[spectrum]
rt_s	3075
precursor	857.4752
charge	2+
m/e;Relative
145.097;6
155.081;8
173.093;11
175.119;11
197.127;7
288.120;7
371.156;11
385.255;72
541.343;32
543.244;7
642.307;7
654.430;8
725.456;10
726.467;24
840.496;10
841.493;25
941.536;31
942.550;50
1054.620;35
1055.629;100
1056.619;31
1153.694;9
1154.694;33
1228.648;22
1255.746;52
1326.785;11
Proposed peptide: ATDTATVLTDAIGVPLR, probability 99%
Monoisotopic mass: 1712.9309 Da; Bonds covered: 11 of 16; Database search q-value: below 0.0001; Protein: phosphoglycerate mutase (2,3-diphosphoglycerate-dependent) (RAM_34335, A0A9R0P326)
Annotated peaks: 175.119 (y1) | 385.255 (y3) | 541.343 (y5) | 654.430 (y6) | 725.456 (y7) | 840.496 (y8) | 941.536 (y9) | 1054.620 (y10) | 1153.694 (y11) | 173.093 (b2) | 288.120 (b3) | 155.081 (b2-H2O) | 371.156 (b4-H2O) | 543.244 (b6-H2O) | 642.307 (b7-H2O) | 145.097 (a2) | 197.127 (int. VP)

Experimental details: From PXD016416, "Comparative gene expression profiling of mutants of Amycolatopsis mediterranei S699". The sample was prepared from Amycolatopsis mediterranei S699. Sample conditions: material: cells. Peptides were generated by digestion with trypsin. Run on Q Exactive.